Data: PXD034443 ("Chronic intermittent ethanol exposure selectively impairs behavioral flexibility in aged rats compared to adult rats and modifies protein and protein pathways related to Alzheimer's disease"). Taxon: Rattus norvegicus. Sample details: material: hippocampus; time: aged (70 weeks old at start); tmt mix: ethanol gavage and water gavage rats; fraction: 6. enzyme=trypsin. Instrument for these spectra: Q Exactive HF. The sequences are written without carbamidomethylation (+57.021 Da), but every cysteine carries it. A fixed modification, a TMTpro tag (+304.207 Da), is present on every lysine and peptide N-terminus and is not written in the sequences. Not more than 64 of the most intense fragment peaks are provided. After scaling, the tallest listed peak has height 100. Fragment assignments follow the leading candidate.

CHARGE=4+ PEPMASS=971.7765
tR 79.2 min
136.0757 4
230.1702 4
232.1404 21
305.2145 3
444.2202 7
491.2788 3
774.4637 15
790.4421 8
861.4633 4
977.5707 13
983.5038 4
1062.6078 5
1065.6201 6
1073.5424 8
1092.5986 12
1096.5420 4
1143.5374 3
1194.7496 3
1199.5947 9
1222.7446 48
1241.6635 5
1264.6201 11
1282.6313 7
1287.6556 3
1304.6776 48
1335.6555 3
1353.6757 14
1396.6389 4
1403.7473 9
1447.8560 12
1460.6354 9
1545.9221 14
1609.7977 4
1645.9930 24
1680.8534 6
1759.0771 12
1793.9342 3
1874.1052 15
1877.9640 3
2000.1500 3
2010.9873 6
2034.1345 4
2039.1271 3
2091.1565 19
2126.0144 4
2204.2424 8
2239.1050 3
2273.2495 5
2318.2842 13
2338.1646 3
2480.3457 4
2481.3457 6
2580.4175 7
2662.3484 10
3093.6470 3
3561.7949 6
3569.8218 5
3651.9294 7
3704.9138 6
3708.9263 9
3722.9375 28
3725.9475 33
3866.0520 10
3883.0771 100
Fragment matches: [(232.1404, "y2 +GR"), (444.2202, "y4 +PN[+0.9840]"), (977.5707, "y6 +TK"), (1092.5986, "y7 +D"), (1304.6776, "y9 +PD"), (1403.7473, "y10 +V"), (1680.8534, "y12 +NY"), (1793.9342, "y13 +I"), (2010.9873, "y15 +CG"), (2126.0144, "y16 +D"), (2239.1050, "y17 +I"), (2338.1646, "y18 +V"), (2662.3484, "y22"), (491.2788, "b2 +GE"), (790.4421, "b4 +WI"), (1222.7446, "b5 +K"), (1447.8560, "b8 +PGA"), (1645.9930, "b10 +VV"), (1759.0771, "b11 +I"), (1874.1052, "b12 +D"), (2034.1345, "b13 +C"), (2091.1565, "b14 +G"), (2204.2424, "b15 +I"), (2318.2842, "b16 +N"), (2481.3457, "b17 +Y"), (2580.4175, "b18 +V"), (1287.6556, "y9-NH3"), (1194.7496, "a5"), (861.4633, "int PDDTK"), (136.0757, "imm Y"), (305.2145, "intact tag")]
Peptide call: GEWIKPGAVVIDCGINYVPDDTKPN[+0.9840]GR
Confidence: very high, 98%
Modified residues: deamidation on N25; Calculated monoisotopic mass: 3883.0760 Da; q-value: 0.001; Protein: C-1-tetrahydrofolate synthase, cytoplasmic (Mthfd1, P27653); Protein positions: 224-250; Organism: Rattus norvegicus